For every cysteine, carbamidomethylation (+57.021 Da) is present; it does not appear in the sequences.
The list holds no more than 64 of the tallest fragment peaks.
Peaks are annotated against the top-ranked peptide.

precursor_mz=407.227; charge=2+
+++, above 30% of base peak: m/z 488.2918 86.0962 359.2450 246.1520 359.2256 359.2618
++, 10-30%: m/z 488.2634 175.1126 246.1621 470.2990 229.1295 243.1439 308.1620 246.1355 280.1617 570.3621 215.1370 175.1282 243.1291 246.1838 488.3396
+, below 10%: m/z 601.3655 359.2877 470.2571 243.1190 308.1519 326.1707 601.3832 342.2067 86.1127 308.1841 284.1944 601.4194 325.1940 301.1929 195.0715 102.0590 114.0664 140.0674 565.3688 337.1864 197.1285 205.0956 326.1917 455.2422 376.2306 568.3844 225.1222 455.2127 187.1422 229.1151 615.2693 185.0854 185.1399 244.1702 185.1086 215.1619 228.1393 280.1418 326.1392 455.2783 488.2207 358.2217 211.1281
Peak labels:
y1 +R	175.11
y2 +A	246.15
y3 +L	359.25
y4 +E	488.29
b3 +EPV	326.17
b4 +E	455.21
y2-NH3	229.13
y3-NH3	342.21
y4-H2O	470.26
b3-H2O	308.16
a1	102.06
int. PV	197.13
int. EL-CO	215.14
int. EL-H2O	225.12
int. VE	229.12
int. EL	243.13
L/I immonium	86.10
Candidate peptides: {"EPVELAR": 0.65, "anything else": 0.35}
Measured neutral mass: 812.439 Da

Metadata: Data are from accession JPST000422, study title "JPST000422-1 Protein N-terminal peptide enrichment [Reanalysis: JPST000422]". Sample details: run type: fraction series; organism: Homo sapiens; strain: HEK293T; material: cells; extract: TrypN digest, SCX salt gradient fractionation; fraction: SCX fraction 5. The digesting enzyme was trypsin. The mass spectrometer used for acquisition was Orbitrap Fusion Lumos.